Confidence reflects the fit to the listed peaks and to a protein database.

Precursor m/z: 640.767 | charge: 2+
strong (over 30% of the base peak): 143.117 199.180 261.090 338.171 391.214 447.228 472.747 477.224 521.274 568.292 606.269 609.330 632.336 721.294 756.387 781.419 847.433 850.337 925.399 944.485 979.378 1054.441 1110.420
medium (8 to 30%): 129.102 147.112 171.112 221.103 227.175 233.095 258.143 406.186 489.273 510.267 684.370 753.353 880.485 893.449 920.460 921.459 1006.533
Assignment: GIMEEDEAC(+71.04)GR
Probability: 0.70
Not ruled out: other, probability 0.30
Neutral mass: 1279.519 Da
Assignments: y8 at 979.378; y7 at 850.337; a2 at 143.117; y9 at 1110.420; y6 at 721.294; y4 at 477.224; y5 at 606.269; b2 at 171.112; y3 at 406.186

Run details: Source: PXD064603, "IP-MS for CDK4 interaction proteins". The sample was sourced from Homo sapiens. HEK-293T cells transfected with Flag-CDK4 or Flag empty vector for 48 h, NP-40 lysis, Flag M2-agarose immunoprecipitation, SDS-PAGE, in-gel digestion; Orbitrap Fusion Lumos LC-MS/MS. Recorded for this sample: strain: HEK-293T; material: cells; genotype: Flag empty vector; treatment: anti-Flag immunoprecipitation; time: 48 h after transfection; extract: Flag M2-agarose pull-down, SDS-PAGE. Proteins were cut into peptides with trypsin. Data were collected with HCD fragmentation on Orbitrap Fusion Lumos.